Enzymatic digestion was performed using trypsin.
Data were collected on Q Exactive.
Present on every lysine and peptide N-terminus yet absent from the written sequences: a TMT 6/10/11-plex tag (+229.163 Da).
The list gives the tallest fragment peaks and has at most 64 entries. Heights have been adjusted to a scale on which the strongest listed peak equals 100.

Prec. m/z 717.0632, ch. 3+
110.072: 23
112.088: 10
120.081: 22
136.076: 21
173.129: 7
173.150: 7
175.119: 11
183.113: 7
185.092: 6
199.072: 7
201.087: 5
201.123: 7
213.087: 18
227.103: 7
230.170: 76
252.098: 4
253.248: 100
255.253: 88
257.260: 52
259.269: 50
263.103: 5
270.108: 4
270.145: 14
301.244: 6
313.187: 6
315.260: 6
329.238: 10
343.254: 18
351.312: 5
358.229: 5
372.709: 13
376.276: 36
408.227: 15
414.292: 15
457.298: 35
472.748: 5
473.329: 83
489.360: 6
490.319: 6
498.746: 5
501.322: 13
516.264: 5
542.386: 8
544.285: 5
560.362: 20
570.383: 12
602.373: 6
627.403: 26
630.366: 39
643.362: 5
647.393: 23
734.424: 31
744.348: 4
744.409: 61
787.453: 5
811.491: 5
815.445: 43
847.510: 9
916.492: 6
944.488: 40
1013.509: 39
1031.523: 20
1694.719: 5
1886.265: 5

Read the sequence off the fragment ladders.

Taking the precursor at m/z 717.0632 with its charge of 3+, we get a neutral mass of 2148.168 Da.

Beginning at water plus a proton (19.018), read the y ions from the C-terminus:
y1 376.276: +357.258 = K(+229.16)
y2 473.329: +97.053 = P
y3 560.362: +87.033 = S
y4 647.393: +87.031 = S
y5 734.424: +87.031 = S
y6 847.510: +113.086 = L/I
From the end of the y ladder to the whole peptide (MH+): 1301.67 = unidentified residues

b ladder (N-terminus first), start = proton (1.007):
b1 343.254: +342.247 = L/I with the terminal +229.16
b2 414.292: +71.038 = A
b3 501.322: +87.030 = S
b4 630.366: +129.044 = E
b5 744.409: +114.043 = N
b6 815.445: +71.036 = A
b7 944.488: +129.043 = E
b8 1031.523: +87.035 = S

Across the two ladders, b 1031.523 to the complement of y 847.510: 271.15 = unidentified residues

These singly charged ions give only part of the sequence: LASENAES{271.15}LSSSPK. L is written for L/I.

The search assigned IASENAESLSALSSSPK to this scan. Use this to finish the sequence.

271.15 = LSA (calculated 271.153)
The peptide's calculated mass is 2148.168 Da.

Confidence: 0.99
Peak assignments:
376.276  y1
473.329  y2
560.362  y3
647.393  y4
734.424  y5
847.510  y6
343.254  b1
414.292  b2
501.322  b3
630.366  b4
744.409  b5
815.445  b6
944.488  b7
1031.523  b8
1013.509  b8-H2O
315.260  a1
602.373  a4
787.453  a6
916.492  a7
230.170  tag ion